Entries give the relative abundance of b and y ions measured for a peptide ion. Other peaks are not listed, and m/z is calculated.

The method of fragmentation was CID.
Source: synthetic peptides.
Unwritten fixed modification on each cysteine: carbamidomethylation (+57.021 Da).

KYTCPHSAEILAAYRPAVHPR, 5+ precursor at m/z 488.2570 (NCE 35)
MZ 136.5895 INT 10 [y2++]
MZ 170.1045 INT 56 [y4+++]
MZ 175.1190 INT 656 [y1]
MZ 197.1103 INT 137 [b3++]
MZ 205.1190 INT 173 [y3++]
MZ 226.1345 INT 133 [y6+++]
MZ 263.1234 INT 141 [b6+++]
MZ 272.1717 INT 1286 [y2]
MZ 277.1256 INT 272 [b4++]
MZ 278.1682 INT 147 [y7+++]
MZ 290.1717 INT 143 [y5++]
MZ 292.1341 INT 643 [b7+++]
MZ 292.1656 INT 643 [b2]
MZ 332.5226 INT 175 [y8+++]
MZ 338.6981 INT 231 [y6++]
MZ 356.2017 INT 934 [y9+++]
MZ 379.8807 INT 3581 [y10+++]
MZ 393.2133 INT 246 [b3]
MZ 394.1814 INT 573 [b6++]
MZ 396.5220 INT 297 [b10+++]
MZ 409.2306 INT 732 [y3]
MZ 416.7487 INT 550 [y7++]
MZ 417.5754 INT 1169 [y11+++]
MZ 434.2167 INT 546 [b11+++]
MZ 437.6974 INT 453 [b7++]
MZ 455.2701 INT 631 [y12+++]
MZ 473.2160 INT 1626 [b8++]
MZ 481.5747 INT 2639 [b13+++]
MZ 498.2803 INT 1385 [y8++]
MZ 498.2843 INT 1385 [y13+++]
MZ 508.2990 INT 527 [y4]
MZ 533.7989 INT 4182 [y9++]
MZ 537.7373 INT 2622 [b9++]
MZ 550.9740 INT 278 [y15+++]
MZ 553.2439 INT 1027 [b4]
MZ 569.3174 INT 9999 [y10++]
MZ 587.9629 INT 4638 [b15+++]
MZ 594.2793 INT 8402 [b10++]
MZ 596.6603 INT 4528 [y16+++]
MZ 620.3138 INT 328 [b16+++]
MZ 625.8594 INT 3125 [y11++]
MZ 629.0112 INT 910 [y17+++]
MZ 643.9929 INT 384 [b17+++]
MZ 650.2966 INT 246 [b5]
MZ 650.8214 INT 2416 [b11++]
MZ 676.3889 INT 1078 [y6]
MZ 682.3548 INT 1310 [y18+++]
MZ 682.4015 INT 1310 [y12++]
MZ 686.3399 INT 884 [b12++]
MZ 716.0374 INT 270 [y19+++]
MZ 721.8585 INT 213 [b13++]
MZ 755.0529 INT 198 [b20+++]
MZ 770.3918 INT 44 [y20+++]
MZ 782.4413 INT 147 [y14++]
MZ 787.3556 INT 98 [b6]
MZ 803.3901 INT 87 [b14++]
MZ 825.9573 INT 137 [y15++]
MZ 832.4901 INT 38 [y7]
MZ 874.3876 INT 49 [b7]
MZ 881.4407 INT 45 [b15++]
MZ 929.9670 INT 26 [b16++]
MZ 943.0132 INT 132 [y17++]
MZ 945.4247 INT 5 [b8]
MZ 965.4857 INT 133 [b17++]
MZ 1015.0198 INT 10 [b18++]
MZ 1074.4673 INT 42 [b9]
MZ 1083.5493 INT 4 [b19++]
MZ 1187.5514 INT 21 [b10]
MZ 1300.6354 INT 3 [b11]

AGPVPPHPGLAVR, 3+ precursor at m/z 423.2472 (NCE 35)
MZ 129.0659 INT 69 [b2]
MZ 137.5973 INT 2 [y2++]
MZ 173.1159 INT 6 [y3++]
MZ 175.1190 INT 15 [y1]
MZ 226.1186 INT 242 [b3]
MZ 229.6579 INT 4 [y4++]
MZ 258.1686 INT 9 [y5++]
MZ 274.1874 INT 5 [y2]
MZ 306.6950 INT 198 [y6++]
MZ 325.1870 INT 1550 [b4]
MZ 328.6794 INT 34 [b7++]
MZ 375.2245 INT 174 [y7++]
MZ 458.3085 INT 7 [y4]
MZ 472.2773 INT 9999 [y9++]
MZ 515.3300 INT 13 [y5]
MZ 519.2925 INT 25 [b6]
MZ 521.8115 INT 625 [y10++]
MZ 570.3378 INT 967 [y11++]
MZ 598.8486 INT 104 [y12++]
MZ 612.3828 INT 106 [y6]
MZ 656.3515 INT 46 [b7]
MZ 749.4417 INT 18 [y7]
MZ 846.4944 INT 4 [y8]
MZ 943.5472 INT 13 [y9]

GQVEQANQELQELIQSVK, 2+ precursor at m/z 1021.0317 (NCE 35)
MZ 285.1557 INT 40 [b3]
MZ 333.2133 INT 2505 [y3]
MZ 414.1983 INT 1218 [b4]
MZ 461.2718 INT 6664 [y4]
MZ 542.2569 INT 1394 [b5]
MZ 574.3559 INT 7001 [y5]
MZ 613.2940 INT 2827 [b6]
MZ 657.8668 INT 141 [y11++]
MZ 687.4399 INT 6777 [y6]
MZ 714.8883 INT 131 [y12++]
MZ 727.3369 INT 1357 [b7]
MZ 750.4069 INT 589 [y13++]
MZ 814.4361 INT 3249 [y14++]
MZ 816.4825 INT 8222 [y7]
MZ 855.3955 INT 2627 [b8]
MZ 878.9574 INT 5429 [y15++]
MZ 928.4916 INT 4311 [y16++]
MZ 944.5411 INT 9125 [y8]
MZ 984.4381 INT 3549 [b9]
MZ 992.5209 INT 442 [y17++]
MZ 1057.6252 INT 7353 [y9]
MZ 1097.5222 INT 3257 [b10]
MZ 1186.6677 INT 9301 [y10]
MZ 1225.5808 INT 4160 [b11]
MZ 1314.7263 INT 5102 [y11]
MZ 1354.6233 INT 3027 [b12]
MZ 1428.7693 INT 9999 [y12]
MZ 1467.7074 INT 5634 [b13]
MZ 1499.8064 INT 6752 [y13]
MZ 1580.7915 INT 6840 [b14]
MZ 1627.8650 INT 3010 [y14]
MZ 1708.8501 INT 4426 [b15]
MZ 1756.9076 INT 1193 [y15]
MZ 1795.8821 INT 826 [b16]
MZ 1855.9760 INT 266 [y16]
MZ 1894.9504 INT 922 [b17]

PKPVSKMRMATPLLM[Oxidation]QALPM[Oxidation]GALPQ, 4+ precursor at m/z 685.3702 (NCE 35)
MZ 213.1392 INT 14 [b6+++]
MZ 226.1550 INT 379 [b2]
MZ 244.1292 INT 5947 [y2]
MZ 255.1577 INT 10 [b5++]
MZ 256.8194 INT 51 [b7+++]
MZ 308.8531 INT 41 [b8+++]
MZ 319.2052 INT 46 [b6++]
MZ 323.2078 INT 52 [b3]
MZ 357.2133 INT 600 [y3]
MZ 376.2123 INT 23 [b10+++]
MZ 422.2762 INT 631 [b4]
MZ 428.2504 INT 27 [y4]
MZ 442.2458 INT 284 [b12+++]
MZ 462.7760 INT 42 [b8++]
MZ 485.2718 INT 227 [y5]
MZ 509.3082 INT 94 [b5]
MZ 517.6352 INT 159 [b14+++]
MZ 528.2963 INT 307 [b9++]
MZ 563.8148 INT 179 [b10++]
MZ 566.6470 INT 1817 [b15+++]
MZ 609.3331 INT 4133 [b16+++]
MZ 614.3387 INT 824 [b11++]
MZ 632.3073 INT 255 [y6]
MZ 637.4032 INT 1080 [b6]
MZ 662.8651 INT 509 [b12++]
MZ 670.7069 INT 9999 [b18+++]
MZ 703.0578 INT 347 [b19+++]
MZ 719.4071 INT 614 [b13++]
MZ 729.3600 INT 8857 [y7]
MZ 752.0696 INT 803 [b20+++]
MZ 768.4437 INT 259 [b7]
MZ 771.0768 INT 422 [b21+++]
MZ 773.0682 INT 181 [y21+++]
MZ 775.9491 INT 1582 [b14++]
MZ 794.7558 INT 8529 [b22+++]
MZ 838.4419 INT 511 [y23+++]
MZ 842.4440 INT 1820 [y8]
MZ 849.4668 INT 8437 [b15++]
MZ 864.8014 INT 1335 [b24+++]
MZ 913.4811 INT 2610 [y9]
MZ 913.4961 INT 2610 [b16++]
MZ 924.5447 INT 128 [b8]
MZ 949.0146 INT 1017 [b17++]
MZ 1005.5567 INT 4621 [b18++]
MZ 1041.5398 INT 544 [y10]
MZ 1051.5350 INT 15 [y19++]
MZ 1054.0830 INT 186 [b19++]
MZ 1055.5852 INT 55 [b9]
MZ 1115.5825 INT 18 [y20++]
MZ 1126.6223 INT 116 [b10]
MZ 1127.6007 INT 134 [b20++]
MZ 1188.5752 INT 16 [y11]
MZ 1191.6300 INT 733 [b22++]
MZ 1208.6328 INT 9 [y22++]
MZ 1227.6700 INT 10 [b11]
MZ 1248.1721 INT 31 [b23++]
MZ 1324.7228 INT 13 [b12]
MZ 1437.8069 INT 51 [b13]

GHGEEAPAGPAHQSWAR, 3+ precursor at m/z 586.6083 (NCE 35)
MZ 175.1190 INT 49 [y1]
MZ 191.0795 INT 3 [b4++]
MZ 195.0876 INT 1003 [b2]
MZ 246.1561 INT 65 [y2]
MZ 252.1091 INT 128 [b3]
MZ 260.1373 INT 8 [y4++]
MZ 291.1194 INT 42 [b6++]
MZ 324.1666 INT 38 [y5++]
MZ 339.6457 INT 58 [b7++]
MZ 375.1643 INT 120 [b8++]
MZ 381.1517 INT 305 [b4]
MZ 392.6961 INT 589 [y6++]
MZ 403.6750 INT 98 [b9++]
MZ 428.2146 INT 78 [y7++]
MZ 432.2354 INT 122 [y3]
MZ 452.2014 INT 182 [b10++]
MZ 476.7410 INT 550 [y8++]
MZ 487.7200 INT 298 [b11++]
MZ 505.2518 INT 1050 [y9++]
MZ 510.1943 INT 257 [b5]
MZ 519.2674 INT 609 [y4]
MZ 540.7703 INT 118 [y10++]
MZ 556.2494 INT 430 [b12++]
MZ 581.2314 INT 369 [b6]
MZ 620.2787 INT 161 [b13++]
MZ 624.8152 INT 1581 [y12++]
MZ 647.3260 INT 864 [y5]
MZ 663.7947 INT 41 [b14++]
MZ 678.2842 INT 27 [b7]
MZ 689.3365 INT 953 [y13++]
MZ 749.3213 INT 286 [b8]
MZ 753.8578 INT 1001 [y14++]
MZ 756.8344 INT 367 [b15++]
MZ 782.3686 INT 9999 [y15++]
MZ 784.3849 INT 847 [y6]
MZ 792.3529 INT 196 [b16++]
MZ 806.3428 INT 393 [b9]
MZ 850.8980 INT 13 [y16++]
MZ 855.4220 INT 183 [y7]
MZ 952.4748 INT 337 [y8]
MZ 974.4326 INT 208 [b11]
MZ 1009.4962 INT 252 [y9]
MZ 1080.5333 INT 69 [y10]
MZ 1111.4916 INT 8 [b12]
MZ 1177.5861 INT 231 [y11]
MZ 1248.6232 INT 18 [y12]
MZ 1377.6658 INT 3 [y13]

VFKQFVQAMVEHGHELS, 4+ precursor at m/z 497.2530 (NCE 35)
MZ 188.1232 INT 68 [b3++]
MZ 219.1339 INT 1958 [y2]
MZ 227.1101 INT 439 [y6+++]
MZ 243.1214 INT 302 [y4++]
MZ 247.1441 INT 1185 [b2]
MZ 252.1525 INT 201 [b4++]
MZ 270.1243 INT 333 [y7+++]
MZ 325.6867 INT 335 [b5++]
MZ 340.1616 INT 320 [y6++]
MZ 348.1765 INT 345 [y3]
MZ 370.5063 INT 352 [y10+++]
MZ 375.2209 INT 2417 [b6++]
MZ 375.2391 INT 2417 [b3]
MZ 413.1925 INT 1258 [y11+++]
MZ 439.2502 INT 2196 [b7++]
MZ 446.2153 INT 1721 [y12+++]
MZ 454.2170 INT 3340 [y8++]
MZ 474.7687 INT 4323 [b8++]
MZ 482.2517 INT 1753 [b12+++]
MZ 485.2354 INT 3125 [y4]
MZ 519.7373 INT 623 [y9++]
MZ 540.2889 INT 280 [b9++]
MZ 542.2569 INT 365 [y5]
MZ 555.2559 INT 3820 [y10++]
MZ 580.6226 INT 9999 [y15+++]
MZ 619.2852 INT 7875 [y11++]
MZ 627.6541 INT 372 [b16+++]
MZ 629.6454 INT 5444 [y16+++]
MZ 650.3661 INT 1526 [b5]
MZ 654.3445 INT 497 [b11++]
MZ 668.8193 INT 796 [y12++]
MZ 679.3158 INT 677 [y6]
MZ 722.8739 INT 248 [b12++]
MZ 742.3536 INT 220 [y13++]
MZ 749.4344 INT 526 [b6]
MZ 751.3846 INT 395 [b13++]
MZ 806.3828 INT 951 [y14++]
MZ 808.3584 INT 925 [y7]
MZ 819.9141 INT 123 [b14++]
MZ 877.4930 INT 285 [b7]
MZ 884.4354 INT 72 [b15++]
MZ 907.4268 INT 158 [y8]
MZ 1038.4673 INT 103 [y9]
MZ 1109.5044 INT 13 [y10]

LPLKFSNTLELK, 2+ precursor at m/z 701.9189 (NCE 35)
MZ 211.1441 INT 611 [b2]
MZ 260.1969 INT 1297 [y2]
MZ 324.2282 INT 1119 [b3]
MZ 359.2107 INT 200 [y6++]
MZ 389.2395 INT 725 [y3]
MZ 451.2607 INT 35 [b8++]
MZ 452.3231 INT 1720 [b4]
MZ 476.2609 INT 141 [y8++]
MZ 502.3235 INT 442 [y4]
MZ 507.8028 INT 293 [b9++]
MZ 540.3084 INT 2362 [y9++]
MZ 572.3240 INT 675 [b10++]
MZ 596.8505 INT 2147 [y10++]
MZ 599.3915 INT 983 [b5]
MZ 603.3712 INT 634 [y5]
MZ 628.8661 INT 517 [b11++]
MZ 645.3768 INT 9999 [y11++]
MZ 686.4236 INT 1022 [b6]
MZ 717.4141 INT 717 [y6]
MZ 800.4665 INT 328 [b7]
MZ 804.4462 INT 3894 [y7]
MZ 901.5142 INT 471 [b8]
MZ 951.5146 INT 9706 [y8]
MZ 1014.5983 INT 701 [b9]
MZ 1079.6095 INT 3020 [y9]
MZ 1143.6409 INT 3569 [b10]
MZ 1192.6936 INT 1644 [y10]
MZ 1256.7249 INT 1196 [b11]
MZ 1289.7463 INT 124 [y11]

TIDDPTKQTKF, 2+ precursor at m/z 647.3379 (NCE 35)
MZ 215.1390 INT 2585 [b2]
MZ 294.1812 INT 1389 [y2]
MZ 326.1949 INT 32 [y5++]
MZ 330.1660 INT 1682 [b3]
MZ 376.7187 INT 110 [y6++]
MZ 386.1978 INT 38 [b7++]
MZ 395.2289 INT 912 [y3]
MZ 425.2451 INT 3413 [y7++]
MZ 445.1929 INT 3811 [b4]
MZ 450.2271 INT 140 [b8++]
MZ 482.7585 INT 2968 [y8++]
MZ 500.7509 INT 460 [b9++]
MZ 523.2875 INT 916 [y4]
MZ 540.2720 INT 5434 [y9++]
MZ 542.2457 INT 453 [b5]
MZ 564.7984 INT 3589 [b10++]
MZ 596.8140 INT 1233 [y10++]
MZ 651.3824 INT 138 [y5]
MZ 752.4301 INT 599 [y6]
MZ 771.3883 INT 1215 [b7]
MZ 849.4828 INT 9999 [y7]
MZ 899.4469 INT 2756 [b8]
MZ 964.5098 INT 2481 [y8]
MZ 1000.4946 INT 8002 [b9]
MZ 1079.5367 INT 5898 [y9]
MZ 1128.5895 INT 495 [b10]
MZ 1192.6208 INT 30 [y10]

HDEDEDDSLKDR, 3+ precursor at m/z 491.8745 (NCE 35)
MZ 175.1190 INT 2583 [y1]
MZ 209.6241 INT 192 [y3++]
MZ 253.0931 INT 2016 [b2]
MZ 266.1661 INT 604 [y4++]
MZ 290.1459 INT 1461 [y2]
MZ 309.6821 INT 5449 [y5++]
MZ 367.1956 INT 9154 [y6++]
MZ 371.1198 INT 25 [b6++]
MZ 382.1357 INT 354 [b3]
MZ 418.2408 INT 3742 [y3]
MZ 424.7090 INT 1974 [y7++]
MZ 428.6332 INT 100 [b7++]
MZ 472.1492 INT 237 [b8++]
MZ 497.1627 INT 1258 [b4]
MZ 531.3250 INT 1511 [y4]
MZ 546.7438 INT 1197 [y9++]
MZ 592.7388 INT 100 [b10++]
MZ 611.2651 INT 3872 [y10++]
MZ 618.3569 INT 1284 [y5]
MZ 626.2053 INT 1719 [b5]
MZ 650.2522 INT 6371 [b11++]
MZ 668.7786 INT 9999 [y11++]
MZ 733.3839 INT 648 [y6]
MZ 741.2322 INT 4497 [b6]
MZ 848.4108 INT 440 [y7]
MZ 856.2592 INT 2778 [b7]
MZ 943.2912 INT 862 [b8]
MZ 977.4534 INT 80 [y8]
MZ 1056.3752 INT 565 [b9]
MZ 1092.4803 INT 124 [y9]

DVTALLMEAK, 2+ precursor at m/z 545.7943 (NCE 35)
MZ 215.1026 INT 2151 [b2]
MZ 218.1499 INT 423 [y2]
MZ 316.1503 INT 912 [b3]
MZ 347.1925 INT 1953 [y3]
MZ 387.1874 INT 925 [b4]
MZ 388.2227 INT 147 [y7++]
MZ 438.7466 INT 1925 [y8++]
MZ 478.2330 INT 4077 [y4]
MZ 488.2808 INT 112 [y9++]
MZ 500.2715 INT 3047 [b5]
MZ 591.3171 INT 3896 [y5]
MZ 613.3555 INT 3410 [b6]
MZ 704.4011 INT 3357 [y6]
MZ 744.3961 INT 2129 [b7]
MZ 775.4382 INT 2084 [y7]
MZ 873.4387 INT 797 [b8]
MZ 876.4859 INT 9999 [y8]
MZ 944.4758 INT 914 [b9]

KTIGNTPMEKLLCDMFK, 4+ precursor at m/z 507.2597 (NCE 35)
MZ 147.1128 INT 36 [y1]
MZ 172.1206 INT 25 [b3++]
MZ 200.6314 INT 15 [b4++]
MZ 213.1145 INT 77 [y3++]
MZ 230.1499 INT 75 [b2]
MZ 257.6528 INT 56 [b5++]
MZ 270.6280 INT 38 [y4++]
MZ 294.1812 INT 728 [y2]
MZ 308.1767 INT 1976 [b6++]
MZ 343.2340 INT 256 [b3]
MZ 350.6433 INT 225 [y5++]
MZ 352.1856 INT 18 [y8+++]
MZ 356.7030 INT 153 [b7++]
MZ 395.1998 INT 161 [y9+++]
MZ 400.2554 INT 160 [b4]
MZ 405.2252 INT 88 [b11+++]
MZ 407.1853 INT 177 [y6++]
MZ 422.2233 INT 320 [b8++]
MZ 425.2217 INT 475 [y3]
MZ 438.8800 INT 80 [y10+++]
MZ 442.9199 INT 162 [b12+++]
MZ 486.7446 INT 232 [b9++]
MZ 496.2634 INT 1051 [b13+++]
MZ 514.2984 INT 1184 [b5]
MZ 527.7748 INT 181 [y8++]
MZ 534.6057 INT 66 [b14+++]
MZ 540.2487 INT 393 [y4]
MZ 542.9278 INT 58 [y13+++]
MZ 550.7921 INT 126 [b10++]
MZ 561.9349 INT 77 [y14+++]
MZ 578.2859 INT 51 [b15+++]
MZ 592.2961 INT 1415 [y9++]
MZ 599.6296 INT 222 [y15+++]
MZ 607.3341 INT 206 [b11++]
MZ 615.3461 INT 1692 [b6]
MZ 633.3122 INT 383 [y16+++]
MZ 657.8163 INT 2981 [y10++]
MZ 663.8762 INT 394 [b12++]
MZ 700.2793 INT 572 [y5]
MZ 706.3428 INT 9999 [y11++]
MZ 712.3988 INT 54 [b7]
MZ 743.8915 INT 28 [b13++]
MZ 756.8666 INT 68 [y12++]
MZ 801.4049 INT 33 [b14++]
MZ 813.3633 INT 133 [y6]
MZ 842.3988 INT 46 [y14++]
MZ 898.9408 INT 11 [y15++]
MZ 926.4474 INT 52 [y7]
MZ 1054.5424 INT 4 [y8]
MZ 1100.5769 INT 7 [b10]
MZ 1183.5850 INT 5 [y9]

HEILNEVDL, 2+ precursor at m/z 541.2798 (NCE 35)
MZ 247.1288 INT 5610 [y2]
MZ 247.1421 INT 5610 [b4++]
MZ 267.1088 INT 2126 [b2]
MZ 304.1635 INT 8 [b5++]
MZ 346.1973 INT 836 [y3]
MZ 368.6848 INT 449 [b6++]
MZ 380.1928 INT 561 [b3]
MZ 418.2191 INT 2946 [b7++]
MZ 475.2399 INT 1473 [y4]
MZ 475.7325 INT 5947 [b8++]
MZ 493.2769 INT 1394 [b4]
MZ 589.2828 INT 658 [y5]
MZ 607.3198 INT 806 [b5]
MZ 702.3668 INT 585 [y6]
MZ 736.3624 INT 2749 [b6]
MZ 815.4509 INT 1575 [y7]
MZ 835.4308 INT 9999 [b7]
MZ 944.4935 INT 685 [y8]
MZ 950.4578 INT 4006 [b8]